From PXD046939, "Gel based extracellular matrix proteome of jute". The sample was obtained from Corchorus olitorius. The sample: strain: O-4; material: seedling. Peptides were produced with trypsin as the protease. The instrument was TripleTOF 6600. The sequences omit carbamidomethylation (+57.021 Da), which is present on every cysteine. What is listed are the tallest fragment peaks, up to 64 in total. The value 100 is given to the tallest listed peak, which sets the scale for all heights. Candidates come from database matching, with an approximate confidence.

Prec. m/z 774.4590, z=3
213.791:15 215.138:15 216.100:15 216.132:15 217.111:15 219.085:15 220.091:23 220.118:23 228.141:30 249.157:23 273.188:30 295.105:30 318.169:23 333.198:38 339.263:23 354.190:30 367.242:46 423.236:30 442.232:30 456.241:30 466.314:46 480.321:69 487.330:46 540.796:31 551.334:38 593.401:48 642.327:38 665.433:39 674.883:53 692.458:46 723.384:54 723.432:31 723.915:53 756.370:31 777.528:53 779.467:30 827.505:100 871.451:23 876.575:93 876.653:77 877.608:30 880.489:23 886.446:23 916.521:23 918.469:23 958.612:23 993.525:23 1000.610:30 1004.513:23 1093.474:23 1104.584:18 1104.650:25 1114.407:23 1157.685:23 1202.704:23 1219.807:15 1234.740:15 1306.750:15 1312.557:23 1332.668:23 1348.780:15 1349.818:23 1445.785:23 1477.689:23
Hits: {"VPLGVILAIPPFNYPVNLAVSK": "90%"}
Modified residues: none
Precursor error: -0.3 ppm
Explained intensity: 31%
Backbone bonds with an ion: 7 of 21
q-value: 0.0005
From protein: NADP-dependent glyceraldehyde-3-phosphate dehydrogenase (COLO4_18782, A0A1R3J7Y7)
Residues: 157-178
Measured neutral mass: 2320.355 Da
Order taken from the database: V1-G4, A8-I9, P11-F12, N13-Y14, P15-K22
Peak assignments: 216.132 y2-H2O, 217.111 y2-NH3, 367.242 b4, 466.314 b5, 480.321 internal PLGVI, 593.401 internal PLGVIL, 674.883 y12++, 692.458 b7, 723.384 y13++, 827.505 y8, 876.575 b9, 1104.584 y10, 1445.785 y13